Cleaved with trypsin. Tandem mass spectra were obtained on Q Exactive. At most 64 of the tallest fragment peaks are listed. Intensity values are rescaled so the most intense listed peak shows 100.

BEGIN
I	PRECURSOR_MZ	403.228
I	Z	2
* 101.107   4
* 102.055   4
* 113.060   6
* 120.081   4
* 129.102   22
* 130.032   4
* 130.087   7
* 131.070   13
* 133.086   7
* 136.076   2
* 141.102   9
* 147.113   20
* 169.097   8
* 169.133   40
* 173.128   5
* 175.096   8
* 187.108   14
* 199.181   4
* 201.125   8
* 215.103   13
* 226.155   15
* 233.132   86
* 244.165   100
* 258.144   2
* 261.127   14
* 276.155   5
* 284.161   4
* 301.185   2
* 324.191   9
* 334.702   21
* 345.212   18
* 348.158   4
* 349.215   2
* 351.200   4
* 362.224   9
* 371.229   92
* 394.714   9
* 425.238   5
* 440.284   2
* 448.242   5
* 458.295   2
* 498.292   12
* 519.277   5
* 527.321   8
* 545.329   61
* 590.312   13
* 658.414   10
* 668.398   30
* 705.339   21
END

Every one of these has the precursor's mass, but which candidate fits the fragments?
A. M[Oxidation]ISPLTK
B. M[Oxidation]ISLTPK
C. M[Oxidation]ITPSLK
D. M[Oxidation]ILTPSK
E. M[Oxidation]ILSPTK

B: M[Oxidation]ISLTPK.

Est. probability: 99%
Explained peaks:
| m/z | ion |
|---|---|
| 147.113 | y(1) +K |
| 244.165 | y(2) +P |
| 345.212 | y(3) +T |
| 458.295 | y(4) +L |
| 545.329 | y(5) +S |
| 658.414 | y(6) +I |
| 261.127 | b(2) +M[Oxidation]I |
| 348.158 | b(3) +S |
| 129.102 | y(1)-H2O |
| 130.087 | y(1)-NH3 |
| 226.155 | y(2)-H2O |
| 440.284 | y(4)-H2O |
| 527.321 | y(5)-H2O |
| 284.161 | b(3)-CH4SO |
| 498.292 | b(5)-CH4SO |
| 233.132 | a(2) |
| 371.229 | p-CH4SO(2+) |
| 394.714 | p-NH3(2+) |
| 173.128 | int(IS-CO) |
| 201.125 | int(IS) |
| 101.107 | immonium K |